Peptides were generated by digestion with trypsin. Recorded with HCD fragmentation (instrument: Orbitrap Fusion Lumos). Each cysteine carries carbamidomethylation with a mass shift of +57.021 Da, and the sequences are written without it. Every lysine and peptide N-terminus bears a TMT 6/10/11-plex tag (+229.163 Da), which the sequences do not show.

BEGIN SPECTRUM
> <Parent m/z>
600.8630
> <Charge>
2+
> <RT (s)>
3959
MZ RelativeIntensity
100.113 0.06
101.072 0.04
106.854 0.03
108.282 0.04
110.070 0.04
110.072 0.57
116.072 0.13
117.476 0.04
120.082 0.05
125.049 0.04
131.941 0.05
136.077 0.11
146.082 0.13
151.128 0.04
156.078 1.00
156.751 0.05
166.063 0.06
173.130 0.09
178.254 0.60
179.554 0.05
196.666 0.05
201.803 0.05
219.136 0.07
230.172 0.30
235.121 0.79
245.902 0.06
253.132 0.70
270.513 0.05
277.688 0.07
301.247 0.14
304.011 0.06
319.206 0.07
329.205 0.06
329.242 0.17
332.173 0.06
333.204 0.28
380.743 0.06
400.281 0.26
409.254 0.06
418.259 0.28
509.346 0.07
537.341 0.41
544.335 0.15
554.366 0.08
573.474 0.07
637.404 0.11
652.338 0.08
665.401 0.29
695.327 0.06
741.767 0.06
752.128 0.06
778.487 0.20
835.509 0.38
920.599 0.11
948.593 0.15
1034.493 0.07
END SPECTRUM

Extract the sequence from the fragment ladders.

The precursor's neutral mass is 1199.711 Da, given m/z 600.8630 and charge 2+.

Stepping through the b ions from the N-terminus, beginning from a proton (1.007):
b1 329.242: +328.235 = V with the terminal +229.16
b2 400.281: +71.039 = A
b3 537.341: +137.060 = H
b4 665.401: +128.060 = Q
b5 778.487: +113.086 = L/I
b6 835.509: +57.022 = G
b7 948.593: +113.084 = L/I
Mass difference, last b ion to MH+ minus H2O: 234.12 = a gap consistent with A + Y, or F + S, or H + P

These singly charged ions give only part of the sequence: VAHQLGL[234.12 Da]. Each L may be isoleucine.

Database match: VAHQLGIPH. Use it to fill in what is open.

234.12 = PH (calculated 234.112)
Its calculated mass is 1199.698 Da, and the precursor gives 1199.711.

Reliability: secure, 99%
Peak annotations: 101.072: immonium Q; 110.072: immonium H; 156.078: y1; 230.172: tag ion; 235.121: y2-H2O; 253.132: y2; 301.247: a1; 329.242: b1; 333.204: b4^2+; 380.743: b5-H2O^2+; 400.281: b2; 409.254: b6-H2O^2+; 418.259: b6^2+; 509.346: a3; 537.341: b3; 637.404: a4; 665.401: b4; 778.487: b5; 835.509: b6; 920.599: a7; 948.593: b7